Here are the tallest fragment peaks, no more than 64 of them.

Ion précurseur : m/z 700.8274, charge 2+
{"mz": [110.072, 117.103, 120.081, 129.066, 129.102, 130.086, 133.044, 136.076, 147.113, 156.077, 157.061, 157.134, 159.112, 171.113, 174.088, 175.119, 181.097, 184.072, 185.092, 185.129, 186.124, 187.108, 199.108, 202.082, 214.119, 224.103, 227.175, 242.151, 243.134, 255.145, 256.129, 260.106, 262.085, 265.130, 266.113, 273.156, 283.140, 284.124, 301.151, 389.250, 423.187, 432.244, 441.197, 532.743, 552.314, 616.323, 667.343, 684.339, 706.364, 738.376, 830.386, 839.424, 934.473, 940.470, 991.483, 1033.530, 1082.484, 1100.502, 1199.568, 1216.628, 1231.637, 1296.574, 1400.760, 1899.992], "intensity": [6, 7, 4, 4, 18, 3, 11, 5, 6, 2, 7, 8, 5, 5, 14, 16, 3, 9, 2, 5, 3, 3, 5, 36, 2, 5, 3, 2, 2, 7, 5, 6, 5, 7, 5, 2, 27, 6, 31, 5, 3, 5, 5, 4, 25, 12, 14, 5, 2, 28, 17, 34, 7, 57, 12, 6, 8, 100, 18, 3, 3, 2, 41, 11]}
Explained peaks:
175.12  y1
389.25  y3
552.31  y4
667.34  y5
738.38  y6
839.42  y7
940.47  y8
1100.50  y9
1199.57  y10
202.08  b2
301.15  b3
1082.48  y9-H2O
184.07  b2-H2O
283.14  b3-H2O
284.12  b3-NH3
174.09  a2
273.16  a3
159.11  int SV-CO
187.11  int SV
260.11  int VC(cam)
262.09  int C(cam)T
133.04  imm(C(cam))
136.08  imm(Y)
Suggested sequence: NSVC(cam)TTADYTLR
Match confidence: 99%
Lower-ranked matches: none close
Precursor mass error: +0.0 ppm
Intensity explained: 64%
From protein: Lipocalin/cytosolic fatty-acid binding domain-containing protein (NEMVEDRAFT_v1g54537, A7SH62)
Protein positions: 31-42
Residues whose order the peaks leave open: N1-S2, T10-L11

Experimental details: Sample: Nematostella vectensis. The proteins were cleaved with trypsin. Data acquired on Q Exactive. The software merged each recognised isotope cluster into one peak at charge 1.